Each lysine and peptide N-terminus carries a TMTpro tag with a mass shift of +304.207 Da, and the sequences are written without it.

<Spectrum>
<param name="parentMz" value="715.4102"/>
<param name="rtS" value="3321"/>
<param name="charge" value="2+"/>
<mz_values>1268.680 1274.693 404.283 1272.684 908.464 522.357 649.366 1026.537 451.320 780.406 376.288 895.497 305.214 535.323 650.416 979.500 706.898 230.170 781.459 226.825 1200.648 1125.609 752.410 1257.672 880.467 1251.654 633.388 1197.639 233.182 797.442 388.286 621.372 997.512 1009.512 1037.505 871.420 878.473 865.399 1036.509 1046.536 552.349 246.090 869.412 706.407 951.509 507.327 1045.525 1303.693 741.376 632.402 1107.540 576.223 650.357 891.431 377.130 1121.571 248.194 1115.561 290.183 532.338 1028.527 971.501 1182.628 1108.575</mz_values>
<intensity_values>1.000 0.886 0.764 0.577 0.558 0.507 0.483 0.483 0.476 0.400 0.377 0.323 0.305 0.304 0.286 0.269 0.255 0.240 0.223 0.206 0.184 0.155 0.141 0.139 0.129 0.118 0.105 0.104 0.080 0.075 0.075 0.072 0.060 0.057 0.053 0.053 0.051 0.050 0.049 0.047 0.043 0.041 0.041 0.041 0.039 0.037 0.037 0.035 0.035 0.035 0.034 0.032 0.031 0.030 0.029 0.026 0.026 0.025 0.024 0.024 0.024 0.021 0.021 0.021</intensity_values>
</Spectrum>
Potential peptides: {"VMNMQAK": "high, 99%"}
Molecular formula: C49[13C]14H110N12[15N]4O16S2
Monoisotopic mass: 1428.8078 Da
Precursor mass error: -1.4 ppm
Share of listed intensity explained: 59%
Matched peaks:
246.090,internal-MN
305.214,tag ion
376.288,a1
377.130,internal-MNM
404.283,b1
451.320,y1
507.327,a2
522.357,y2
535.323,b2
621.372,a3
632.402,y3-H2O
633.388,y3-NH3
649.366,b3
650.416,y3
706.407,p-H2O++
706.898,p-NH3++
752.410,a4
780.406,b4
781.459,y4
878.473,y5-NH3
880.467,a5
891.431,b5-NH3
895.497,y5
908.464,b5
951.509,a6
979.500,b6
1009.512,y6-NH3
1026.537,y6

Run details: Digest: trypsin. Source instrument: Orbitrap Fusion Lumos.